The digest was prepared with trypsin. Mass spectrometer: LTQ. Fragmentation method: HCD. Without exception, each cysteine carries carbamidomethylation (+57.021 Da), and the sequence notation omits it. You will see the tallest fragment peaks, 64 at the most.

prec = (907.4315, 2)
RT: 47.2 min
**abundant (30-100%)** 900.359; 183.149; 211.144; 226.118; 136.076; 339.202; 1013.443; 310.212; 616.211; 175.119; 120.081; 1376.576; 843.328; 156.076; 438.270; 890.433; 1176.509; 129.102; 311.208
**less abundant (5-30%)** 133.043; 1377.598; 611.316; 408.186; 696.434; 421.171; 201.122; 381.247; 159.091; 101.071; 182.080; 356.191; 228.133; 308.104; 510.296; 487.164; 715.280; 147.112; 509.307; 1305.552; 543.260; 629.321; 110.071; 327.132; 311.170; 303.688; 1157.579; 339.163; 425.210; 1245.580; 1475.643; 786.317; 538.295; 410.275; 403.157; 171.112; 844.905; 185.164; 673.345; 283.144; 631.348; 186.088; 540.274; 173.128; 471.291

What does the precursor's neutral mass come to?
1812.848 Da, i.e. (m/z − 1.00728) × 2.

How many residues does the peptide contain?
The peptide is 18 residues long.

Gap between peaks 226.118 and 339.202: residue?
The step is 113.084; leucine or isoleucine (L/I) has residue mass 113.084 and matches it.

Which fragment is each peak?
ion	m/z
y1	156.076
y5	616.211
y6	715.280
y7	786.317
y8	843.328
y9	900.359
y10	1013.443
y11	1176.509
y12	1305.552
y13	1376.576
y14	1475.643
b3	226.118
b4	339.202
b5	438.270
b6	509.307
a2	101.071
a4	311.208
a5	410.275
int. GGA	186.088
int. LGG	228.133
int. PIV	310.212
int. APIV	381.247
imm H	110.071
imm C(cam)	133.043
imm Y	136.076

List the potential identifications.
1. GAPIVAEYLGGAVNCDAH, 99%

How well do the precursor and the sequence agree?
Theoretical m/z = 907.4305, thus error = +1.1 ppm.

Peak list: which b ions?
b3, b4, b5 and b6.

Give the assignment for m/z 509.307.
m/z 509.307, ion b6, the first 6 residues (GAPIVA), charge 1+.